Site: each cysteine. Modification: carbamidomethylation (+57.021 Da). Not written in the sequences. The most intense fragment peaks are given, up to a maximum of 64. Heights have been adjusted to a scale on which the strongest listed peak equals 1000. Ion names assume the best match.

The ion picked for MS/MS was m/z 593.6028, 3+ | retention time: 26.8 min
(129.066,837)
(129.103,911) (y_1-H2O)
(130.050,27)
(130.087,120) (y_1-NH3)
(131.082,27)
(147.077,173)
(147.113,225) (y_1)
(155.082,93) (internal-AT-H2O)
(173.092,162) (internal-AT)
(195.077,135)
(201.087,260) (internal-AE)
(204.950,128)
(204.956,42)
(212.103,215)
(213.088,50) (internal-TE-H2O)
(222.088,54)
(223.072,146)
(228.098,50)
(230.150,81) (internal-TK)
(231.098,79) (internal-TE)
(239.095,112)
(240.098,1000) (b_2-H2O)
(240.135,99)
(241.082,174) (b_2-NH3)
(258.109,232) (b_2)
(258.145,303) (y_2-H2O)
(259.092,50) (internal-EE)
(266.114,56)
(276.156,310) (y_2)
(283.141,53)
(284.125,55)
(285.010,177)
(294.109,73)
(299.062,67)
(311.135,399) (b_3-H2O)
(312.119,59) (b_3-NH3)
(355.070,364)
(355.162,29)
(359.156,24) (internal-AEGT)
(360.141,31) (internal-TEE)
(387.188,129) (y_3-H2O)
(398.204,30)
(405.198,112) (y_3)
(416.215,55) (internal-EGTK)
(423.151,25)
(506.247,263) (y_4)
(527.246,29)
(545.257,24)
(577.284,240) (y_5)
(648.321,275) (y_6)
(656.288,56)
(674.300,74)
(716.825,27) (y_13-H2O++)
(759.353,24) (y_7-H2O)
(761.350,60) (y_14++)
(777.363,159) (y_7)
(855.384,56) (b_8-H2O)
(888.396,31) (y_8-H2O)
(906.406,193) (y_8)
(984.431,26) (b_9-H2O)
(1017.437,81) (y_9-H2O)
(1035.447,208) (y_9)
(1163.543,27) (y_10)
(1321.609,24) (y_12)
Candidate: EQAEGTKEEEAATEEK [confident, 99%]
PTMs: none
Molecular formula: C71H115N19O34
Precursor mass error: +0.7 ppm
Share of listed intensity explained: 67%
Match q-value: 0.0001
Observed mass: 1777.787 Da
Stretches of unproven order: E1-Q2, A3-E4, G5-T6

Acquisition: Digestion protease: trypsin. MS used: Q Exactive.